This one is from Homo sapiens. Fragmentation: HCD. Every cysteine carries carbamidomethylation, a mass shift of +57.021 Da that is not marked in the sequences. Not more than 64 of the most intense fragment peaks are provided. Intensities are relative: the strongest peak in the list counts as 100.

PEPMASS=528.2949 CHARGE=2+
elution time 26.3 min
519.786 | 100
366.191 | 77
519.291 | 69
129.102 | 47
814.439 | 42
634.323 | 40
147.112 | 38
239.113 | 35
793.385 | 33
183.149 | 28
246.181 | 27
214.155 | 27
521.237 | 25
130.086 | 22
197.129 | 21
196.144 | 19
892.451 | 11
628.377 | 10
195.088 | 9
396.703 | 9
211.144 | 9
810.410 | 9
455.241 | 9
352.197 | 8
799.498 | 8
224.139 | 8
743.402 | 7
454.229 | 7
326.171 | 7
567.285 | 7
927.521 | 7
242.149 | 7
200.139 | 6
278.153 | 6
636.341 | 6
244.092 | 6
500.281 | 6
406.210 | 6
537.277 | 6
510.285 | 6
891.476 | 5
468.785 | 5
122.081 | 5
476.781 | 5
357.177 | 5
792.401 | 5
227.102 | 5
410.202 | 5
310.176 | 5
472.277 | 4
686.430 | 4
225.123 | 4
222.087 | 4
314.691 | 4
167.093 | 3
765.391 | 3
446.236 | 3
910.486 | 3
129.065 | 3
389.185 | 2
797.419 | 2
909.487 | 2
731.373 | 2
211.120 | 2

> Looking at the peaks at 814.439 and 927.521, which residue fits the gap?
The residue matching the gap of 113.082 is leucine or isoleucine (L/I), residue mass 113.084.

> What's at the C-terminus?
The residue is lysine (K).

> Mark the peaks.
m/z 519.786: p-NH3++
m/z 519.291: p-H2O++
m/z 129.102: y1-H2O+
m/z 814.439: y7+
m/z 147.112: y1+
m/z 793.385: b7-NH3+
m/z 246.181: y2+
m/z 214.155: a2+
m/z 130.086: y1-NH3+
m/z 892.451: b8-NH3+
m/z 628.377: y5+
m/z 396.703: b7-H2O++
m/z 810.410: b7+
m/z 455.241: b8++
m/z 224.139: b2-H2O+
m/z 743.402: y6+
m/z 326.171: int. PEV
m/z 567.285: b5-NH3+
m/z 927.521: y8+
m/z 242.149: b2+
m/z 792.401: b7-H2O+
m/z 227.102: int. PE
m/z 410.202: b4-H2O+
m/z 472.277: y4+
m/z 225.123: b2-NH3+
m/z 314.691: y5++
m/z 446.236: b8-H2O++
m/z 797.419: y7-NH3+

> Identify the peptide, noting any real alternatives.
1. QLADRPEVK, probability 0.99

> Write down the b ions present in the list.
b2, b7 and b8.